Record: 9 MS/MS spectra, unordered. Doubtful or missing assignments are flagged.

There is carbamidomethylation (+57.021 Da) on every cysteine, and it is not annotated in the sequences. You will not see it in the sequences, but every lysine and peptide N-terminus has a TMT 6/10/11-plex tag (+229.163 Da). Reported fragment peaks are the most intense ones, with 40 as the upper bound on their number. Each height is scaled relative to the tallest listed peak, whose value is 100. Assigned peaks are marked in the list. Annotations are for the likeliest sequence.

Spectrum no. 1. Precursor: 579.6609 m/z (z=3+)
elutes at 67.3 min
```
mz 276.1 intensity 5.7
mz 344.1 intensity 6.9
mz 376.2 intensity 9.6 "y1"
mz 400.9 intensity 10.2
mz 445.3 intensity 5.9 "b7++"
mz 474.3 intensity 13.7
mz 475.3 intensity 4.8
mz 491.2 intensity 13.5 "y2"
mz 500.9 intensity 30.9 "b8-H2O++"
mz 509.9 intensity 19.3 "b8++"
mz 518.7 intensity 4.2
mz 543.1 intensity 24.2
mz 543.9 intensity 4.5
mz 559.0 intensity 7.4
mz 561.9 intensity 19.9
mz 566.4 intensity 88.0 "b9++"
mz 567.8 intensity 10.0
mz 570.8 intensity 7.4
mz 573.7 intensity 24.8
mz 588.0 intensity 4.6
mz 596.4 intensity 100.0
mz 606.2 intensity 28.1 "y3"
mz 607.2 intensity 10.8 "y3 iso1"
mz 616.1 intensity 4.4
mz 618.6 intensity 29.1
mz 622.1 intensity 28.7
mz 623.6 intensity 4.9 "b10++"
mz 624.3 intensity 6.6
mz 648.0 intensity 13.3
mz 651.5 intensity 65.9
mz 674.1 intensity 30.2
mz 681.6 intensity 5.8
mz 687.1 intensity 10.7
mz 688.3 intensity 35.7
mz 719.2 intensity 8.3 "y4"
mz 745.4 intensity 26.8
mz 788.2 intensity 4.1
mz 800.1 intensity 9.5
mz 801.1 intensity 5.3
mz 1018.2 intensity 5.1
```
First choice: SLSGTLTELDDK [0.90]

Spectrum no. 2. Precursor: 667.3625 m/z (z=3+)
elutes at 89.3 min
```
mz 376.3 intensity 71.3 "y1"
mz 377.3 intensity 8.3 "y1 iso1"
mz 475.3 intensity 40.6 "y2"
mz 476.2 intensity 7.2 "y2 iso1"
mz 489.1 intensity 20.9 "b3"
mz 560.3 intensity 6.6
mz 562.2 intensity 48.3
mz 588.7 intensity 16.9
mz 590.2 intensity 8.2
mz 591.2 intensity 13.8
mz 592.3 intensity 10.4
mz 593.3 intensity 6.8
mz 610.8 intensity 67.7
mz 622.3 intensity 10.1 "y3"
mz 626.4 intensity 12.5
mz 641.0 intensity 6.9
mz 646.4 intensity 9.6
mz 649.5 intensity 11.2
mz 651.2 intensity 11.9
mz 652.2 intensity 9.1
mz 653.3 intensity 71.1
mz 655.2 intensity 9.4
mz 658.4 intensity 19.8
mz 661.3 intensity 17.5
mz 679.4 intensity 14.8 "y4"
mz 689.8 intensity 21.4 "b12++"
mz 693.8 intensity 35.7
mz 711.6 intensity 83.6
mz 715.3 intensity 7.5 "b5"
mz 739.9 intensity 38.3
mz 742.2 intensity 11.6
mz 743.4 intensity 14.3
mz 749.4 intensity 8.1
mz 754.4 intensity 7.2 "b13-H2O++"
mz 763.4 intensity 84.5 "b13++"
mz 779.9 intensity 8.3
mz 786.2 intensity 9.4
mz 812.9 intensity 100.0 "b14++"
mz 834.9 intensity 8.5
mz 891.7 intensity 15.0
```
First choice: DGSLLATGDDFGFVK [0.90]

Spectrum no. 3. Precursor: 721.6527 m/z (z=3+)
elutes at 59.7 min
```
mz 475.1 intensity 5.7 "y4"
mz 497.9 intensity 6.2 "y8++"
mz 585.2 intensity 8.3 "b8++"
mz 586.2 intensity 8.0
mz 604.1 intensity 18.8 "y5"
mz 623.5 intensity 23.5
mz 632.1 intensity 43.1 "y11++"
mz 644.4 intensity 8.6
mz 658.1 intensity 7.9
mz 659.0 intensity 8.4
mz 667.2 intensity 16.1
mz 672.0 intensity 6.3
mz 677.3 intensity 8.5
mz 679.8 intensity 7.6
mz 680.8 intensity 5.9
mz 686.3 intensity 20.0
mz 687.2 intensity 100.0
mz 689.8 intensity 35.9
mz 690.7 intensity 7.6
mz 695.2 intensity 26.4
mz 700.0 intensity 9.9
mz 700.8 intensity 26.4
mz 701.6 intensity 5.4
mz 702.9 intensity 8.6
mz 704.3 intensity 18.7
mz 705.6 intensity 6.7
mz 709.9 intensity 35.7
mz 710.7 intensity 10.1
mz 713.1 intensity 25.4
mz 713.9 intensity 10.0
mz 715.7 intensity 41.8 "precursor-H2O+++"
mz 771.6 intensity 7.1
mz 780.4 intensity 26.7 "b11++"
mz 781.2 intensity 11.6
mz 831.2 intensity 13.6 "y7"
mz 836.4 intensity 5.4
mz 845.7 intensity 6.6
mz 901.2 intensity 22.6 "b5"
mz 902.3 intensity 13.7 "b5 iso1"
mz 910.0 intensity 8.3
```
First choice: YTCSCPNGYNLEENGR [0.90]

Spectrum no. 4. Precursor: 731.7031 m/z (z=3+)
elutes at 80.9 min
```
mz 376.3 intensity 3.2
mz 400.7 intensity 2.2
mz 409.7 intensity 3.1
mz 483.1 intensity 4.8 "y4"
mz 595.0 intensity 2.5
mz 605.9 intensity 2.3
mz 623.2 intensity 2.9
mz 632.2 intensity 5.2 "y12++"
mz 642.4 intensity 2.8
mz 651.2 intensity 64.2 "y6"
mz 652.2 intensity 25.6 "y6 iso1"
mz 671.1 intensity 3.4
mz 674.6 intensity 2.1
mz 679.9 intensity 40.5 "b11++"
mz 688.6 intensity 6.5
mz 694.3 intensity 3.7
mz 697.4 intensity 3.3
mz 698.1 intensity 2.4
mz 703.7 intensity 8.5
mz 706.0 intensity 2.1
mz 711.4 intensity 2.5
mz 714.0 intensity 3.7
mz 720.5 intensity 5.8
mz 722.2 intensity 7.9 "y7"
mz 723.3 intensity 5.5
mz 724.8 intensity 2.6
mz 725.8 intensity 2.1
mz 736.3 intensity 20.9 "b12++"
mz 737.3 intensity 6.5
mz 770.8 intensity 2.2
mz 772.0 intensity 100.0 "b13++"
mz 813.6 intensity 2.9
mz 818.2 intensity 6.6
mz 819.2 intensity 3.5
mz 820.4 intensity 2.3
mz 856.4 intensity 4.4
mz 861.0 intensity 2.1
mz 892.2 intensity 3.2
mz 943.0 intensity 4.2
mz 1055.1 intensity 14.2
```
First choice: MDGWGGPEELGLAPAPNPR [0.90]

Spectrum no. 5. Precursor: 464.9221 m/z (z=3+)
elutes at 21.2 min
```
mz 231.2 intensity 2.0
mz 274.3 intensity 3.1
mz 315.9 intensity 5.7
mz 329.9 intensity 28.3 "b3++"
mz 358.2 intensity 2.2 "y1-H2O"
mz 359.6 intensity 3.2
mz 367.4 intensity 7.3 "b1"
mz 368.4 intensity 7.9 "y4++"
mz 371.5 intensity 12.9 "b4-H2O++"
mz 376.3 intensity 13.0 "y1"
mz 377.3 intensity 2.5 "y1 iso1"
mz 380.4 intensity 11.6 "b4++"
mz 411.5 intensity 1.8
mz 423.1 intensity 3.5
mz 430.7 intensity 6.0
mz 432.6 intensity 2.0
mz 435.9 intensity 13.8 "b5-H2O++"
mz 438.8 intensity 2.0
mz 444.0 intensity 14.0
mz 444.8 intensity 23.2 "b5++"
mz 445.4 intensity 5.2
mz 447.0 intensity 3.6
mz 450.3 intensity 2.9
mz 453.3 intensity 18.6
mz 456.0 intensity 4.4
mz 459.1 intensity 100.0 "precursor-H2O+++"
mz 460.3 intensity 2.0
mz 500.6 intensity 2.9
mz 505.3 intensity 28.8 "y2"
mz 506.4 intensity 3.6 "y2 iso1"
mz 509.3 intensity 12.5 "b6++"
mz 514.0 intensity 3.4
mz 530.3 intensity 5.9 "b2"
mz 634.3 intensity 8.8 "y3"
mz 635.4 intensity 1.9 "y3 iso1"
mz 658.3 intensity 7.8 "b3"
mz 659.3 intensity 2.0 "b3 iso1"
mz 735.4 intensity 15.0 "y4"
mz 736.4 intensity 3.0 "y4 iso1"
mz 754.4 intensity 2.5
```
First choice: HYQTEEK [0.99]

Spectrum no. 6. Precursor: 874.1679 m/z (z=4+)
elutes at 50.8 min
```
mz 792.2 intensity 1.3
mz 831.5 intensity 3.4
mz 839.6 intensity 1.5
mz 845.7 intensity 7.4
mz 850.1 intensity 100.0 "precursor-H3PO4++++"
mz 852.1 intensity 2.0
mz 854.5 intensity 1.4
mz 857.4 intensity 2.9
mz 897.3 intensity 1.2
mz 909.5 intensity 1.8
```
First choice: WT(ph)EGGGHSREGVDDQESLRPSNQQASK [0.15] or WTEGGGHS(ph)REGVDDQESLRPSNQQASK [0.15] or WTEGGGHSREGVDDQESLRPSNQQAS(ph)K [0.10] or WTEGGGHSREGVDDQES(ph)LRPSNQQASK [0.10]
The fragments leave the site open.

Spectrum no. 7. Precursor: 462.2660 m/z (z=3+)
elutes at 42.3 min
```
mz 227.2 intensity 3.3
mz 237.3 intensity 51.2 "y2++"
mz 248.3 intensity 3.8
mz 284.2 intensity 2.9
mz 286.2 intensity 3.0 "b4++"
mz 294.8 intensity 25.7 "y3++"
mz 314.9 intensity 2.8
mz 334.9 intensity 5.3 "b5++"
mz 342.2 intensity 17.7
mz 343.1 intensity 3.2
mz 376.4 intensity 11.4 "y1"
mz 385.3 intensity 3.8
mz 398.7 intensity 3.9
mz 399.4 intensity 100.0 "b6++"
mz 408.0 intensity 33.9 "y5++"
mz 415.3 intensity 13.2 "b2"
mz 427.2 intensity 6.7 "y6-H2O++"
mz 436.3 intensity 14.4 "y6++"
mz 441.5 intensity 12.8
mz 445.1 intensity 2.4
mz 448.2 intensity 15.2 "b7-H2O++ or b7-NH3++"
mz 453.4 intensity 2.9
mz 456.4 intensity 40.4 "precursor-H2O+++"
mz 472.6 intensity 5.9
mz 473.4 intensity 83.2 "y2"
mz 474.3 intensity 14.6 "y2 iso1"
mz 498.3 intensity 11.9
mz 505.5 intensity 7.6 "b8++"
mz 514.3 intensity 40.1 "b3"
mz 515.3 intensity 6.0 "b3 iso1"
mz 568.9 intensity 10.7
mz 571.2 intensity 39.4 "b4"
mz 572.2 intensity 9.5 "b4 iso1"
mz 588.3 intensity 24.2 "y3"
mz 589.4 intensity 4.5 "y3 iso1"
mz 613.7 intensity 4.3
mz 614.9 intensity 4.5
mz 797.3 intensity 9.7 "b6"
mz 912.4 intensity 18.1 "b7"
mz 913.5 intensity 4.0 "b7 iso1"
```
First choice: GQVGPEDPK [0.99]

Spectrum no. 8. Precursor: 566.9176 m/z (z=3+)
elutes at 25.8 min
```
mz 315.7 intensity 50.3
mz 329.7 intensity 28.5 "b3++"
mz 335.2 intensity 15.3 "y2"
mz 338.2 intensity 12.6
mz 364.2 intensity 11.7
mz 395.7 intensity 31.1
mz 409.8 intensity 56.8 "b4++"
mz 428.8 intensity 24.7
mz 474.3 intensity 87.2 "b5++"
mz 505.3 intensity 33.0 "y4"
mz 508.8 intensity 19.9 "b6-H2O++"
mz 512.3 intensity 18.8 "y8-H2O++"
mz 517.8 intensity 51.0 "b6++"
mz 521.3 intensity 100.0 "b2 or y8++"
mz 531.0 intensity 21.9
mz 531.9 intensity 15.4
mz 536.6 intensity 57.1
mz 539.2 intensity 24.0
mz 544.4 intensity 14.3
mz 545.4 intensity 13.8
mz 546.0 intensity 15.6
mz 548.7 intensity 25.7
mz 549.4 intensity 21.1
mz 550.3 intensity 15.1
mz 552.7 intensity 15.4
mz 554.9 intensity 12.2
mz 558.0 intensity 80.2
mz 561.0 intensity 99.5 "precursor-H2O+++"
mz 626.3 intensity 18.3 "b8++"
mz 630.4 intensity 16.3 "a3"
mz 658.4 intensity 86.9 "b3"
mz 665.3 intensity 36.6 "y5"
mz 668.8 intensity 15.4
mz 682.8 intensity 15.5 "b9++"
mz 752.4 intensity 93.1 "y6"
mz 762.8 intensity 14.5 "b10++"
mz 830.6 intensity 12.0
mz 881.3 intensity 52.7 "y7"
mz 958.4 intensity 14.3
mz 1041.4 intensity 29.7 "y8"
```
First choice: QYHCESCGICR [0.99]

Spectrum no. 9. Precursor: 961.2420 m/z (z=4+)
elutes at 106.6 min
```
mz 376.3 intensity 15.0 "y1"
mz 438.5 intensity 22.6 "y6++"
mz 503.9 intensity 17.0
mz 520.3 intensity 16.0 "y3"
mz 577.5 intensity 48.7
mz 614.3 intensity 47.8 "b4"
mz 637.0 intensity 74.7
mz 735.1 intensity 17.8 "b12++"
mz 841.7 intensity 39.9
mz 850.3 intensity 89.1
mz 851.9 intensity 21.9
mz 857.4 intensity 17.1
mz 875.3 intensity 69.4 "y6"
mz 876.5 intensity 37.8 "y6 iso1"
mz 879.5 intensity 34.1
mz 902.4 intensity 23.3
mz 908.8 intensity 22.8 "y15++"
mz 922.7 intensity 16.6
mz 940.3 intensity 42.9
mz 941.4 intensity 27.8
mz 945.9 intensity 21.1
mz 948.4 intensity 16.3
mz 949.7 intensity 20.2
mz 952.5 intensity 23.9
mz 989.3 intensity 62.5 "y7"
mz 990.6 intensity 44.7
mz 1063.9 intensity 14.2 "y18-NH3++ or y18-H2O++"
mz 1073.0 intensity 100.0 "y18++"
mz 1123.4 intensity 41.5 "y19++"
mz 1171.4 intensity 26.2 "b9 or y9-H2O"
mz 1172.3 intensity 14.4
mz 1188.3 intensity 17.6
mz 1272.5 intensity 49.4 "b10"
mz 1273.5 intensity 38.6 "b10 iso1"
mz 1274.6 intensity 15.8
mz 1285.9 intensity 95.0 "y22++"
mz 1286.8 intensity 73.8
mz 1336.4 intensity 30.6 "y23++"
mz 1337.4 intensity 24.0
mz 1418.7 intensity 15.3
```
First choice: AELAPETTETPVETPETVQATDLSLNPEEGSK [0.90]

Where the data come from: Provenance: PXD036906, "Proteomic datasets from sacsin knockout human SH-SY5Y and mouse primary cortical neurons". This sample is of Mus musculus origin. The study asks how loss of sacsin, the protein mutated in the inherited cerebellar ataxia ARSACS, causes cellular deficits. Sacsin knockout and wild type human SH-SY5Y cells and mouse primary cortical neurons were profiled by proteome, phosphoproteome, kinome and surfaceome analyses. The single run here is a TMT-multiplexed primary neuron proteome search result that combines both genotypes. Proteolytic enzyme: trypsin. The spectra were recorded with CID fragmentation. Fragment tolerance: 0.5 m/z.